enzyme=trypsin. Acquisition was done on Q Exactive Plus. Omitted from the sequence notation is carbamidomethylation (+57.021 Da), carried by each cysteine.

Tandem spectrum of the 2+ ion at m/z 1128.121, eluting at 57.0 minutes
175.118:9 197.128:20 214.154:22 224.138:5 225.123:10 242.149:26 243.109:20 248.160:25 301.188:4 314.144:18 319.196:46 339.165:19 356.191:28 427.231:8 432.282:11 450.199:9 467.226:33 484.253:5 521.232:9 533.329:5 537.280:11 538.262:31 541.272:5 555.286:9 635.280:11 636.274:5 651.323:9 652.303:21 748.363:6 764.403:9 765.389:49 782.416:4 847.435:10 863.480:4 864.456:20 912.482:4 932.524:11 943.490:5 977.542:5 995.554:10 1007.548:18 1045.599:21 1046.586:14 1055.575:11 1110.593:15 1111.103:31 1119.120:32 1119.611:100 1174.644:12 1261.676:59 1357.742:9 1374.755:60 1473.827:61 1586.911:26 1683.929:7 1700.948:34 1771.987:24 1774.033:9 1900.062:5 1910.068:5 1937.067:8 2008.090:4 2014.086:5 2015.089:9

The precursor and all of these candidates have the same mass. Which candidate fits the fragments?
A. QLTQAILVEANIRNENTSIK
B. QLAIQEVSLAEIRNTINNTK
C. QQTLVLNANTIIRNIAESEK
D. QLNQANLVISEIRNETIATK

Candidate D, QLNQANLVISEIRNETIATK. Matched b and y ions by option: 3 for A, 6 for B, 0 for C and 24 for D.

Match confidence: 99%
Annotated peaks: {"a2": 214.154, "b2-H2O": 224.138, "b2-NH3": 225.123, "b2": 242.149, "int NQ": 243.109, "y2": 248.160, "y3-H2O": 301.188, "int NQA": 314.144, "y3": 319.196, "b3-NH3": 339.165, "b3": 356.191, "int LNQA": 427.231, "y4": 432.282, "b4-NH3": 467.226, "b4": 484.253, "y5": 533.329, "b5-H2O": 537.280, "b5-NH3": 538.262, "b5": 555.286, "b6-H2O": 651.323, "b6-NH3": 652.303, "b7-H2O": 764.403, "b7-NH3": 765.389, "b7": 782.416, "b8-H2O": 863.480, "b8-NH3": 864.456, "b16²⁺": 912.482, "y8": 932.524, "b9-NH3": 977.542, "b18-H2O²⁺": 995.554, "y18²⁺": 1007.548, "y9": 1045.599, "y19-NH3²⁺": 1055.575, "p-H2O²⁺": 1119.120, "p-NH3²⁺": 1119.611, "y10": 1174.644, "y11": 1261.676, "y12-NH3": 1357.742, "y12": 1374.755, "y13": 1473.827, "y14": 1586.911, "y15-NH3": 1683.929, "y15": 1700.948, "y16": 1771.987, "y17": 1900.062, "b17": 1937.067, "b18": 2008.090, "y18": 2014.086, "y18 M+1": 2015.089}